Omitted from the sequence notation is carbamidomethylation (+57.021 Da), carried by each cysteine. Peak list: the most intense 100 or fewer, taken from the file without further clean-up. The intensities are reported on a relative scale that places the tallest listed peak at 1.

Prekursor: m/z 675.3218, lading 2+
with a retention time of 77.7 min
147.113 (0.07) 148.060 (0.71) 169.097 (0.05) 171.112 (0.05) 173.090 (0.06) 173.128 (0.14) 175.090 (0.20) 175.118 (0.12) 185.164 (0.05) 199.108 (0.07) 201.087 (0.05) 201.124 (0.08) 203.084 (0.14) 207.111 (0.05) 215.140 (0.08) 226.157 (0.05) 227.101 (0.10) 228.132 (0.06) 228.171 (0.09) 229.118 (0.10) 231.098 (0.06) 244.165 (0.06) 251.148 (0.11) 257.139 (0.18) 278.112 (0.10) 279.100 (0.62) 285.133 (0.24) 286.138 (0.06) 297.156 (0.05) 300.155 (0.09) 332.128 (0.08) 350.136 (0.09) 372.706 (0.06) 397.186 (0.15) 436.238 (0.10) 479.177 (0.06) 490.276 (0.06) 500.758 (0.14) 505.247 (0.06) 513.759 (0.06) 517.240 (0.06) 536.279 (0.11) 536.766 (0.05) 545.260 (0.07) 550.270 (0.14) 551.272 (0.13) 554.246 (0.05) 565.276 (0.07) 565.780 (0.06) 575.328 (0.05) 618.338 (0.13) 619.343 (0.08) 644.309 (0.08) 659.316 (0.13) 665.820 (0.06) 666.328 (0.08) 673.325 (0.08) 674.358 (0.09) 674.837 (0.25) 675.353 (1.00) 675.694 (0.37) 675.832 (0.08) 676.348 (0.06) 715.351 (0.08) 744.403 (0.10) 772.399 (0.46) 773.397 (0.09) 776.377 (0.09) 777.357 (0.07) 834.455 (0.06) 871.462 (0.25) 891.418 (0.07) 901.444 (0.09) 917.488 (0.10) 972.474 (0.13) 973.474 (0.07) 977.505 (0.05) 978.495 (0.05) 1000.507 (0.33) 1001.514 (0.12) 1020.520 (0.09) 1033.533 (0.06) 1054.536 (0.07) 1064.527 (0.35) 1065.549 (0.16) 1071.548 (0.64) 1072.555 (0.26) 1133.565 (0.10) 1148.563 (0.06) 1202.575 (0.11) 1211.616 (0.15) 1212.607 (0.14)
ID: VKEGMNIVEAME, near certain, 99%
Elemental formula: C56H96N14O20S2; Theoretical neutral mass: 1348.6367 Da; Matched intensity: 43%; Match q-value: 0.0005; Neutral mass: 1348.629 Da; Termini: one end was not made by the enzyme; Residues whose order the peaks leave open: V1-K2, E3-N6
Annotated peaks: 148.060 [y1], 173.090 [EA-CO internal], 175.090 [AM-CO internal], 201.087 [EA internal], 201.124 [VE-CO internal], 203.084 [AM internal], 228.132 [NI internal], 228.171 [b2], 229.118 [VE internal], 279.100 [y2], 300.155 [VEA internal], 332.128 [y3-H2O], 350.136 [y3], 436.238 [b8²⁺], 479.177 [y4], 500.758 [b9²⁺], 536.279 [b10²⁺], 659.316 [b6], 673.325 [y6-H2O], 744.403 [a7], 772.399 [b7], 773.397 [b7 iso1], 871.462 [b8], 1000.507 [b9], 1001.514 [b9 iso1], 1071.548 [b10], 1072.555 [b10 iso1], 1202.575 [b11]

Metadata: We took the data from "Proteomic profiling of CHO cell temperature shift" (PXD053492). The specimen is from Cricetulus griseus. Digested with trypsin. Mass spectrometer: Orbitrap Eclipse. Fragmentation method: HCD.